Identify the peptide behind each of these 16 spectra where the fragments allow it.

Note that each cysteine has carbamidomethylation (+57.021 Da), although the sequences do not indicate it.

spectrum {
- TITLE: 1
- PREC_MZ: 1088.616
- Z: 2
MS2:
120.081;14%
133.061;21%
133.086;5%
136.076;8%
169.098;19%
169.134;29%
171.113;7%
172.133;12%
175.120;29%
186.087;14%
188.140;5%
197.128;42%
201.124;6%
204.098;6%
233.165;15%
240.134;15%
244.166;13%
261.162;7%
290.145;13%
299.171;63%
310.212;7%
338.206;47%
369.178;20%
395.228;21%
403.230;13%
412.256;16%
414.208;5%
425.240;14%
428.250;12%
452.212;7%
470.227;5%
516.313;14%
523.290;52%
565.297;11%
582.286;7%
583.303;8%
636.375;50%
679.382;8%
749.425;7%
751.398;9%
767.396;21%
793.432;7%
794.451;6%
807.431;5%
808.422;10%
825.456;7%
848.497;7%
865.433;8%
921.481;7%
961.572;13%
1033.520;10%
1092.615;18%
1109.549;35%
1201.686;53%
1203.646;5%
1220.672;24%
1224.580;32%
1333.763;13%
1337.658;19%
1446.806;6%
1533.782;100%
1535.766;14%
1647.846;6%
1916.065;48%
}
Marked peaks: 1916.065 (y18), 1220.672 (y11), 1092.615 (y10), 233.165 (a2), 120.081 (imm(F)), 1333.763 (y12), 961.572 (y9), 244.166 (y2), 428.250 (y4), 848.497 (y8), 749.425 (y7), 825.456 (b8-18), 261.162 (b2), 1203.646 (y11-17)
Call: FLPAAETLLQMIVAHLPSPK (fairly high)

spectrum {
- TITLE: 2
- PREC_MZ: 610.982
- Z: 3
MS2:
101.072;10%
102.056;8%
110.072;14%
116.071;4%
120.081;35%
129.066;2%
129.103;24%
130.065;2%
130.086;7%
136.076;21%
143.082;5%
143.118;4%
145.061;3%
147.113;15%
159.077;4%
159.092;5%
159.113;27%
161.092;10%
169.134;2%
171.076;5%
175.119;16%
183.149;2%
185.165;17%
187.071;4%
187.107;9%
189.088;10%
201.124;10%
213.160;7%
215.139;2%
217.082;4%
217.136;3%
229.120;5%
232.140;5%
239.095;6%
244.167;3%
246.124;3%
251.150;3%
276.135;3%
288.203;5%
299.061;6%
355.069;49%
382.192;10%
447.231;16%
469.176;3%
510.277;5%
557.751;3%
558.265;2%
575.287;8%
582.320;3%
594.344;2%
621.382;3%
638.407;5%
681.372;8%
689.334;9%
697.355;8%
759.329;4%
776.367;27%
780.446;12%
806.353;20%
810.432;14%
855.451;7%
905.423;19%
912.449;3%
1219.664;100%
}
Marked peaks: 120.081 (imm(F)), 776.367 (y7), 159.113 (a2), 175.119 (y1), 447.231 (y4), 110.072 (imm(H)), 780.446 (b7), 101.072 (imm(Q)), 382.192 (internal LMH), 689.334 (y6), 187.107 (b2), 681.372 (b6), 575.287 (y5), 232.140 (y2), 759.329 (y7-17), 558.265 (y5-17)
Call: SVLMHLVFQSNQSQGR (high)

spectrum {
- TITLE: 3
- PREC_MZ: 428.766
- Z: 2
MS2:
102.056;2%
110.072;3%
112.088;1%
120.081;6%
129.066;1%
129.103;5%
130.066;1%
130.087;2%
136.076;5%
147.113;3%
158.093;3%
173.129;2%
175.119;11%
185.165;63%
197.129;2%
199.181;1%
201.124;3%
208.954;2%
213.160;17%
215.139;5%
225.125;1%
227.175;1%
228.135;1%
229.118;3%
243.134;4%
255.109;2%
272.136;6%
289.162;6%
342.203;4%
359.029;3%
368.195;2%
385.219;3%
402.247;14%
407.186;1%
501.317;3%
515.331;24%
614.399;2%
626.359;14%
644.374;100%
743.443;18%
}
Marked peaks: 644.374 (y5), 185.165 (a2), 515.331 (y4), 743.443 (y6), 213.160 (b2), 402.247 (y3), 626.359 (y5-18), 175.119 (y1), 272.136 (y2-17), 289.162 (y2), 215.139 (internal EL-28), 342.203 (b3), 243.134 (internal EL), 229.118 (internal VE), 385.219 (y3-17), 201.124 (internal VE-28), 158.093 (y1-17), 102.056 (imm(E)), 228.135 (internal LN), 112.088 (imm(R-17)), 199.181 (internal LL-28), 227.175 (internal LL), 225.125 (internal EL-18)
Call: LVELLNR (high)

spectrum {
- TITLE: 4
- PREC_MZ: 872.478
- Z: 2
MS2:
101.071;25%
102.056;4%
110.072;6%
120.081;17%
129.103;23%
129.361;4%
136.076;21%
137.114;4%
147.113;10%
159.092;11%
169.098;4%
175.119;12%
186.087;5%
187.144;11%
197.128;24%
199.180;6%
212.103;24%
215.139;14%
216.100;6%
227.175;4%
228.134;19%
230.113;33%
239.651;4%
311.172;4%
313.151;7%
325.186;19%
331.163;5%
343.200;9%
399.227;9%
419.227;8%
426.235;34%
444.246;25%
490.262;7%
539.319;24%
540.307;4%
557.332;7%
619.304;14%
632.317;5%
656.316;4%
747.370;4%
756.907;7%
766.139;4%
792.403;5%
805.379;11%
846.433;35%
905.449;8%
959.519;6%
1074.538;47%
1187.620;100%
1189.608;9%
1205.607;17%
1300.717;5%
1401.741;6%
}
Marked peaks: 1187.620 (y11), 1074.538 (y10), 846.433 (y8), 426.235 (b4-18), 230.113 (internal TQ), 101.071 (imm(Q)), 444.246 (b4), 197.128 (b2-18), 212.103 (internal TQ-18), 539.319 (b5-18), 129.103 (y1-18), 325.186 (b3-18), 228.134 (internal VQ), 215.139 (b2), 619.304 (y6), 187.144 (a2), 147.113 (y1), 343.200 (b3), 419.227 (y4), 557.332 (b5), 756.907 (y14-17^2), 490.262 (y5), 313.151 (internal TQT-18), 199.180 (internal IL-28), 1401.741 (y13), 959.519 (y9), 331.163 (internal TQT), 1300.717 (y12), 186.087 (internal NA), 747.370 (y7), 102.056 (imm(E)), 540.307 (b5-17), 227.175 (internal IL)
Call: LTQTILDIVQEASNAK (high)

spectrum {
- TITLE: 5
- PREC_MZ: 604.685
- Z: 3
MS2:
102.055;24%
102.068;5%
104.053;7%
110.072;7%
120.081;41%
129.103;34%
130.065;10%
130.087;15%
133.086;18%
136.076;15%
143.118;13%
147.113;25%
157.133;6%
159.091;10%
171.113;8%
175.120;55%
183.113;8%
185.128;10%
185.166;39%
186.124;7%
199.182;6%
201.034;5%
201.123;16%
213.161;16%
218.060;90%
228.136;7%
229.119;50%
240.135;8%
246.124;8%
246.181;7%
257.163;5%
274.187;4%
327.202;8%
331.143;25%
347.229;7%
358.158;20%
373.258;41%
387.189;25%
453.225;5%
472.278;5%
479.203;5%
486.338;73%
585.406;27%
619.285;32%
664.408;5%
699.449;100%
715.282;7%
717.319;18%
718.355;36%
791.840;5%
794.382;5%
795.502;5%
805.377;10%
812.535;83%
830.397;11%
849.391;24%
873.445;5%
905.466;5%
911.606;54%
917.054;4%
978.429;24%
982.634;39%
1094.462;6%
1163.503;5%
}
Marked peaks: 699.449 (y6), 218.060 (b2), 812.535 (y7), 486.338 (y4), 175.120 (y1), 911.606 (y8), 229.119 (internal DI), 373.258 (y3), 185.166 (internal VL-28), 982.634 (y9), 585.406 (y5), 387.189 (internal LASD), 331.143 (b3), 717.319 (b7), 201.123 (internal DI-28), 213.161 (internal VL), 143.118 (internal AV-28), 830.397 (b8), 185.128 (internal LA), 327.202 (internal VLN), 171.113 (internal AV), 228.136 (internal LN), 157.133 (internal LA-28), 257.163 (y2-17), 795.502 (y7-17), 274.187 (y2)
Call: GCILASDIAVLNVIVVR (high)

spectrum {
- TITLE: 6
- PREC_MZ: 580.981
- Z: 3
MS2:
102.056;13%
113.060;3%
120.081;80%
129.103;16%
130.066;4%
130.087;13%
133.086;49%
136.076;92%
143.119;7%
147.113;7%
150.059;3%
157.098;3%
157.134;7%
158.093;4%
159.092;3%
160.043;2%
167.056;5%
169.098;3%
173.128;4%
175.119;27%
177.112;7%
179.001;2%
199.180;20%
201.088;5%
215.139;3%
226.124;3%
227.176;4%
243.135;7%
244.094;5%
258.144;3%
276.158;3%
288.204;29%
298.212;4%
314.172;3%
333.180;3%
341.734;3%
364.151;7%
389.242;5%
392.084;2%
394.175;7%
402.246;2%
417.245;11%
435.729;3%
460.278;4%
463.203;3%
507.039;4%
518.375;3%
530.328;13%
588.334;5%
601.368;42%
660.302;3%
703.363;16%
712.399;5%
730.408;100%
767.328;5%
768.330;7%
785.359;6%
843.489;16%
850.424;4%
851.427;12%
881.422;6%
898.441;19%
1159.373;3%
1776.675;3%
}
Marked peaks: 730.408 (y6), 601.368 (y5), 288.204 (y2), 175.119 (y1), 898.441 (b8), 843.489 (y7), 530.328 (y4), 102.056 (imm(E)), 417.245 (y3), 768.330 (b7-17), 881.422 (b8-17), 785.359 (b7), 712.399 (y6-18), 158.093 (y1-17), 157.098 (a2), 159.092 (imm(W)), 314.172 (internal IEA)
Call: SPVWNSNLIEALELR (high)

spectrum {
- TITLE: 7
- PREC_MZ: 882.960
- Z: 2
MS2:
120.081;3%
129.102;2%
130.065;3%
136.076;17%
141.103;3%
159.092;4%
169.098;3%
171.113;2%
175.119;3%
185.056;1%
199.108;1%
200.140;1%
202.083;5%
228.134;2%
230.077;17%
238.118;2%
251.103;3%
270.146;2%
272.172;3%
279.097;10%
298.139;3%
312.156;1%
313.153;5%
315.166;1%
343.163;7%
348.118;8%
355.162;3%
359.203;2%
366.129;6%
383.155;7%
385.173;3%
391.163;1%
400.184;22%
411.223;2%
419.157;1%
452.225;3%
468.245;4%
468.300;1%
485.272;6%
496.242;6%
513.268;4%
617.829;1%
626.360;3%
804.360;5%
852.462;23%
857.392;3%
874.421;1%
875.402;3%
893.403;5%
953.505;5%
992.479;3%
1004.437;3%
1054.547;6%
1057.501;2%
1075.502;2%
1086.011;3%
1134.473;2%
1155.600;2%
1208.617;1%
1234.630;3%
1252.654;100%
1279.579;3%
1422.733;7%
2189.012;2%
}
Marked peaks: 1252.654 (y12), 852.462 (y8), 400.184 (b4), 230.077 (b2), 383.155 (b4-17), 343.163 (b3), 1054.547 (y10), 496.242 (b5-17), 485.272 (a5), 202.083 (a2), 953.505 (y9), 513.268 (b5), 175.119 (y1), 272.172 (y2), 169.098 (internal AP), 626.360 (y6), 141.103 (internal AP-28), 385.173 (internal PESA), 228.134 (internal NI), 171.113 (internal IG), 1155.600 (y11), 200.140 (internal NI-28), 315.166 (a3), 199.108 (internal PT), 617.829 (y12-18^2)
Call: DNIGLPTTTPESAPVPR (high)

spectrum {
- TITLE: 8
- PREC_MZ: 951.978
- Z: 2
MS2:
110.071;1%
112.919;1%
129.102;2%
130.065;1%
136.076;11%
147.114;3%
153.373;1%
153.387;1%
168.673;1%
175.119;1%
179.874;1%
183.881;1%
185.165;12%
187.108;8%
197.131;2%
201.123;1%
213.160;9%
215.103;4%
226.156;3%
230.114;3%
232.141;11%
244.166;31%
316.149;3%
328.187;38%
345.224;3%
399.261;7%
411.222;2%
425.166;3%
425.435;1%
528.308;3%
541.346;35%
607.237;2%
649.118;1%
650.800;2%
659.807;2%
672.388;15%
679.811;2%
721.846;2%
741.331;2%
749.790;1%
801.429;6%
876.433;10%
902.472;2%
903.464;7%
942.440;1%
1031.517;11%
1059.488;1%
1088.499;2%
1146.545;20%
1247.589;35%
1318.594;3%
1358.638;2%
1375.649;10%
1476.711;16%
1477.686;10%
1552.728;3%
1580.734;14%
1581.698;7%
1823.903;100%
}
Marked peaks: 328.187 (b3), 1247.589 (y11), 541.346 (y5), 1146.545 (y10), 1476.711 (y13), 672.388 (y6), 185.165 (a2), 1031.517 (y9), 232.141 (y2), 1375.649 (y12), 213.160 (b2), 187.108 (internal VD-28), 801.429 (y7), 215.103 (internal VD), 316.149 (internal DVT), 345.224 (y3), 528.308 (b5), 230.114 (internal TQ), 1358.638 (y12-17), 902.472 (y8), 679.811 (y12-17^2), 175.119 (y1), 201.123 (internal VT)
Call: LVDVTQTDETEMPVLGR (high)

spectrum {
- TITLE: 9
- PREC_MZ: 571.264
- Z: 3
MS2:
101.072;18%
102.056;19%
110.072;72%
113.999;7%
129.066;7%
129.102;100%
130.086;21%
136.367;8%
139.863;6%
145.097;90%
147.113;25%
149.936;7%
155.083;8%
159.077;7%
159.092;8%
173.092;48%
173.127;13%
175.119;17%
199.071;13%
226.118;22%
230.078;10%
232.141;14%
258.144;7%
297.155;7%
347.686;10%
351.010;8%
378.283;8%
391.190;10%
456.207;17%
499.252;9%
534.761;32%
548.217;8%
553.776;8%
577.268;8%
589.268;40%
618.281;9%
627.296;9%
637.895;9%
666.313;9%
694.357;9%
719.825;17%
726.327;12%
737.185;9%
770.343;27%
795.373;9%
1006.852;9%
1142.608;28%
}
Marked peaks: 145.097 (a2), 110.072 (imm(H)), 173.092 (b2), 589.268 (y6), 770.343 (y15^2), 102.056 (imm(E)), 101.072 (imm(Q)), 175.119 (y1), 456.207 (y9^2), 719.825 (y14^2), 232.141 (y2), 726.327 (y7), 618.281 (y12-17^2), 155.083 (b2-18)
Call: TATDANNLGQHGGNEGR (fairly high)

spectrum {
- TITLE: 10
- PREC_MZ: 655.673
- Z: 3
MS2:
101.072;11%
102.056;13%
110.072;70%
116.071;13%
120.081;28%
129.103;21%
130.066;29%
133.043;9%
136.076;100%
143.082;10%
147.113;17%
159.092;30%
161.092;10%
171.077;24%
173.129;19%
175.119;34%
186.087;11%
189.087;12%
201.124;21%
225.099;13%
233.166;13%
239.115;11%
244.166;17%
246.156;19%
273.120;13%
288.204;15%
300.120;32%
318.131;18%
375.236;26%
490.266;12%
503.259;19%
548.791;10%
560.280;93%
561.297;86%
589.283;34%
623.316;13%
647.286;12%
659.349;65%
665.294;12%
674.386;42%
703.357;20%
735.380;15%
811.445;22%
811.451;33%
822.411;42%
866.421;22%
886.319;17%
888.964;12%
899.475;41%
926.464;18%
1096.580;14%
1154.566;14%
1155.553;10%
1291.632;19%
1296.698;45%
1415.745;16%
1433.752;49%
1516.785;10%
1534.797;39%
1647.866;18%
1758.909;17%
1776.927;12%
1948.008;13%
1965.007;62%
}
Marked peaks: 561.297 (y5), 110.072 (imm(H)), 1965.007 (precursor), 1433.752 (y13), 1296.698 (y12), 674.386 (y6), 1534.797 (y14), 175.119 (y1), 300.120 (b3-18), 375.236 (y3), 171.077 (b2-18), 811.445 (y7), 201.124 (internal SL), 173.129 (internal SL-28), 1291.632 (b12), 926.464 (b9), 318.131 (b3), 1758.909 (y16-18), 1415.745 (y13-18), 288.204 (y2), 1154.566 (b11), 1096.580 (y10), 102.056 (imm(E)), 225.099 (internal HS), 189.087 (b2), 1776.927 (y16), 888.964 (y16^2), 490.266 (y4), 239.115 (internal TH), 161.092 (a2), 548.791 (y10^2), 1516.785 (y14-18)
Call: STELTHSLGLDHLADSLR (high)

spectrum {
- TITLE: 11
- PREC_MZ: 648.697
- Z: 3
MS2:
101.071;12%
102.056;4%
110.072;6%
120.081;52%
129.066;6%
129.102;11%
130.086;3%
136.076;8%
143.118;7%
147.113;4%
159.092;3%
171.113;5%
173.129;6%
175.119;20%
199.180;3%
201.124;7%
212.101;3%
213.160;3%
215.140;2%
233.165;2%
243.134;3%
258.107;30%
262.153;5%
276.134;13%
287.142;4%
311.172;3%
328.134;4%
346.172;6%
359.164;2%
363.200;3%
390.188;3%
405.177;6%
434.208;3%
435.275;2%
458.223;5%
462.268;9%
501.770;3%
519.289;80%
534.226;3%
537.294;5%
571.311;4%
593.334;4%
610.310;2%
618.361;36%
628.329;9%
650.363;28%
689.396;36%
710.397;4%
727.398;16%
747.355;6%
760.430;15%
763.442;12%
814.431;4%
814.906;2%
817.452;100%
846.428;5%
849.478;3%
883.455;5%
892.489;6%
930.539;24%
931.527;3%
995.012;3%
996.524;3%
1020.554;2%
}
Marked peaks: 817.452 (y9), 519.289 (y5), 618.361 (y6), 689.396 (y7), 258.107 (internal QE), 650.363 (y14-17^2), 930.539 (y10), 175.119 (y1), 727.398 (b7), 760.430 (y8), 101.071 (imm(Q)), 628.329 (b6), 462.268 (y4), 201.124 (b2), 143.118 (internal IG-28), 173.129 (a2), 346.172 (y3-17), 129.066 (internal GA), 262.153 (y2), 458.223 (b4), 883.455 (b9-18), 171.113 (internal IG), 102.056 (imm(E)), 571.311 (b5), 814.431 (b8), 363.200 (y3), 311.172 (b3-18), 243.134 (internal EI), 215.140 (internal EI-28)
Call: VTQEIGVSSILGAAVGVTSR (high)

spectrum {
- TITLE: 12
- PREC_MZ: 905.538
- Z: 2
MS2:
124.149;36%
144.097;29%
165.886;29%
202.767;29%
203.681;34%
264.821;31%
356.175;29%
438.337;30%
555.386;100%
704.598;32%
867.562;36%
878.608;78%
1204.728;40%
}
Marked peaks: 555.386 (y5), 878.608 (y8)
Call: VSIDDAAFLPIIPVVLK (low)

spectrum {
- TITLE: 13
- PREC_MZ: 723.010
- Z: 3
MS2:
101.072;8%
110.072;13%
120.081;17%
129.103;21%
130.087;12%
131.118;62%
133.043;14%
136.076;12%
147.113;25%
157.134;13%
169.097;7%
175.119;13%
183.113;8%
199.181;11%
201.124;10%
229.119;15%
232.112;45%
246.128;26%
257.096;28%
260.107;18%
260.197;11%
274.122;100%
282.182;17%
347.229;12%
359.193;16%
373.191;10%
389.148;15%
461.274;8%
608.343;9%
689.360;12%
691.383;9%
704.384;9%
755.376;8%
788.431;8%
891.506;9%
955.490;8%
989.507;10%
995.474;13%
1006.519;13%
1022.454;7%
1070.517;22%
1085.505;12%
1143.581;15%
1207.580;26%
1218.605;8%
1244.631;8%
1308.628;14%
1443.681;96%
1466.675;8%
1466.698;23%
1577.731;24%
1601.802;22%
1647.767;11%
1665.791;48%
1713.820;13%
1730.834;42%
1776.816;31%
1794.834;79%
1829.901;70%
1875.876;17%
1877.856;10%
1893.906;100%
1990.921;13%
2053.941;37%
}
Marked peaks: 1893.906 (y17), 274.122 (b2), 1794.834 (y16), 1829.901 (y17-64), 1665.791 (y15), 232.112 (internal CV-28), 1730.834 (y16-64), 2053.941 (y18), 1776.816 (y16-18), 1207.580 (y10), 246.128 (a2), 147.113 (y1), 1577.731 (y14-17), 1466.698 (y13), 1070.517 (y9), 1601.802 (y15-64), 129.103 (y1-18), 260.107 (internal CV), 120.081 (imm(F)), 229.119 (internal VE), 1143.581 (y10-64), 389.148 (internal CVE), 133.043 (imm(C(cam))), 1308.628 (y11), 110.072 (imm(H)), 1006.519 (y9-64), 347.229 (y3), 130.087 (y1-17), 1647.767 (y15-18), 260.197 (y2), 201.124 (internal TV), 373.191 (b3), 608.343 (y5), 691.383 (y6-64), 101.072 (imm(Q)), 955.490 (y8), 183.113 (internal TV-18), 461.274 (y4), 1244.631 (y11-64), 755.376 (y6)
Call: ICVEAQSATHDTVM[+15.9949]FNSIK (high)

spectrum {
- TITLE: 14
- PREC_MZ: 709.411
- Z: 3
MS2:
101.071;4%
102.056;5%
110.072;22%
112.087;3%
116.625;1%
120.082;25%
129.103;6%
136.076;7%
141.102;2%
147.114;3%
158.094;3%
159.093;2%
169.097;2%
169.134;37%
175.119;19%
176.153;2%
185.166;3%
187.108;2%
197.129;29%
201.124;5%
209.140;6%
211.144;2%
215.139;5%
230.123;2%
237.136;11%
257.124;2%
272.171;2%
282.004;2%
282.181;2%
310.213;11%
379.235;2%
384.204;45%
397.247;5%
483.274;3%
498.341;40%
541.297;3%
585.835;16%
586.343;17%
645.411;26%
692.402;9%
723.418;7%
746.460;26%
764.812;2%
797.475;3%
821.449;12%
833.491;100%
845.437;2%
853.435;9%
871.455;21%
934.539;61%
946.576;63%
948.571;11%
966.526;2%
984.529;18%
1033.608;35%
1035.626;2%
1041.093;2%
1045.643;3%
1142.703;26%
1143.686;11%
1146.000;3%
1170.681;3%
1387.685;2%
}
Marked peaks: 833.491 (y7), 946.576 (y8), 498.341 (y4), 169.134 (internal PV-28), 197.129 (internal PV), 746.460 (y6), 645.411 (y5), 1142.703 (y10), 120.082 (imm(F)), 871.455 (b8), 175.119 (y1), 310.213 (internal LPV), 201.124 (b2), 102.056 (imm(E)), 397.247 (internal PVLS), 101.071 (imm(Q)), 1045.643 (y9), 158.094 (y1-17), 112.087 (imm(R-17)), 966.526 (b9-18), 257.124 (internal QQ), 169.097 (internal SV-18), 211.144 (internal LP), 282.181 (b3-18), 187.108 (internal SV)
Call: LSVQQSVELPVLSTFPLLR (high)

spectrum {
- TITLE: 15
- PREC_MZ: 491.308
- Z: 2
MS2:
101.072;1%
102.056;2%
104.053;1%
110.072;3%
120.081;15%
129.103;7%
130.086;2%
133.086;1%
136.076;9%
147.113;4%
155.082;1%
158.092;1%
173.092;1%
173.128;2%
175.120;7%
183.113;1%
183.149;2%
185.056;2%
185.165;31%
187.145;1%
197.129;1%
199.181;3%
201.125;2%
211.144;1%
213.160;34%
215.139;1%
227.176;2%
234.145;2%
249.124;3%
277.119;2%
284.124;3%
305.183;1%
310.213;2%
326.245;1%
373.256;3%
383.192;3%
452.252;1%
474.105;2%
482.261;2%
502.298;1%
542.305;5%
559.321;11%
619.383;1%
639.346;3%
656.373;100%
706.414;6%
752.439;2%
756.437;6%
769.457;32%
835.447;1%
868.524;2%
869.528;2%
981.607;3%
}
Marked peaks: 656.373 (y6), 213.160 (b2), 769.457 (y7), 185.165 (a2), 559.321 (y5), 175.120 (y1), 383.192 (internal PGEV), 981.607 (precursor), 639.346 (y6-17), 373.256 (y3), 284.124 (internal PGE), 102.056 (imm(E)), 482.261 (internal PGEVV), 183.149 (internal LP-28), 868.524 (y8), 310.213 (internal VLP), 502.298 (y4), 155.082 (internal PG), 158.092 (y1-17), 211.144 (internal LP), 326.245 (b3)
Call: IVLPGEVVR (high)

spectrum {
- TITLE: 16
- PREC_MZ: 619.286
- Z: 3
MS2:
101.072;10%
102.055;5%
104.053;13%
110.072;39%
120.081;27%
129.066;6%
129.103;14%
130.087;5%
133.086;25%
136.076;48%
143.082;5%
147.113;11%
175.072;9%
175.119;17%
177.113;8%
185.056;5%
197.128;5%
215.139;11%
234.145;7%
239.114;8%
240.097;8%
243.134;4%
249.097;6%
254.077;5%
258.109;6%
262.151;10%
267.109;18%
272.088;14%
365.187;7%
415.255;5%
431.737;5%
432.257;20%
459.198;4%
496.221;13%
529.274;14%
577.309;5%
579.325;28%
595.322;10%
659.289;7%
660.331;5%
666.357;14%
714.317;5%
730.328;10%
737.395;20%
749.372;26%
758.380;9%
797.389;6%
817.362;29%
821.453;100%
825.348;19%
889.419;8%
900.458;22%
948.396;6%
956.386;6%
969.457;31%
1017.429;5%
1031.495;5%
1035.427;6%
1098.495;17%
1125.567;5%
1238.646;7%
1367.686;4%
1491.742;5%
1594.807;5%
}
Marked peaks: 136.076 (imm(Y)), 110.072 (imm(H)), 900.458 (y8), 737.395 (y7), 432.257 (y4), 825.348 (b8), 175.119 (y1), 666.357 (y6), 104.053 (imm(M)), 262.151 (y2), 595.322 (y5), 101.072 (imm(Q)), 956.386 (b9), 577.309 (y5-18), 1031.495 (y9)
Call: DHSGVSNQMYAAYAVSR (high)

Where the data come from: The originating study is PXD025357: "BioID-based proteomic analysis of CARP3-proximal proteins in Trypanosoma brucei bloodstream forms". The specimen is from Trypanosoma brucei. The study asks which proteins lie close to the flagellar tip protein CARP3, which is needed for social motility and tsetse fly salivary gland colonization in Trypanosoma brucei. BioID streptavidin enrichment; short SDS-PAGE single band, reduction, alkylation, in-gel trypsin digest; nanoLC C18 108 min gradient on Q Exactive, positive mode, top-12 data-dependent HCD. Protein digestion was performed with trypsin. MS instrument: Q Exactive. Where isotope peaks gave a fragment's charge, it was converted to its singly charged m/z.